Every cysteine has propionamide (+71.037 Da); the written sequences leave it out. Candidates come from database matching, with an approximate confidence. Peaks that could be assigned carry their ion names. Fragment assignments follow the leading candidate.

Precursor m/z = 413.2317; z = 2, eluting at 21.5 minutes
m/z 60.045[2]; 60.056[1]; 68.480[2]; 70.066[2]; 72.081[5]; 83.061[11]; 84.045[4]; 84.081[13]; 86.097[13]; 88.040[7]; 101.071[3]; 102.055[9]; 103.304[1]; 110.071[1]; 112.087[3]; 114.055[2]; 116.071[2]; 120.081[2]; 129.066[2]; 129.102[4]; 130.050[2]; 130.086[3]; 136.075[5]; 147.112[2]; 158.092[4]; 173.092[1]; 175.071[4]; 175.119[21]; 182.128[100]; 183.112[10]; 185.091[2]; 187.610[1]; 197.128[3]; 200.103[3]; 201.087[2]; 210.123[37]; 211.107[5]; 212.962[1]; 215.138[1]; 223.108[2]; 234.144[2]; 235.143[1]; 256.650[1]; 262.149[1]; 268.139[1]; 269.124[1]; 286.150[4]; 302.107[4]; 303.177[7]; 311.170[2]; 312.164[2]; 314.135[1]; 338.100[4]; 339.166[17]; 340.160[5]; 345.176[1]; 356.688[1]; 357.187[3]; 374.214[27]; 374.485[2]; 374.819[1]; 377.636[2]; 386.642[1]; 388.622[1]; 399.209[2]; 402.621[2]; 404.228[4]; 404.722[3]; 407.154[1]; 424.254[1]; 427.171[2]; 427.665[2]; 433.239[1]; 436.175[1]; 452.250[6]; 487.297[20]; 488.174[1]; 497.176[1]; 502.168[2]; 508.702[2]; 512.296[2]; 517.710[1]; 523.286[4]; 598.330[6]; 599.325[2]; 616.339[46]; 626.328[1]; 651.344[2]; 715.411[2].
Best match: no reliable match

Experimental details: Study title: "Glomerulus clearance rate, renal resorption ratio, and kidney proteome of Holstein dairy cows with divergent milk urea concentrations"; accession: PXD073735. Sample source (organism): Bos taurus. Sample conditions: strain: German Holstein; material: kidney cortex and medulla; medium: total mixed ration, 15% crude protein. The peptides come from proteins digested with trypsin. Acquisition instrument: Q Exactive HF.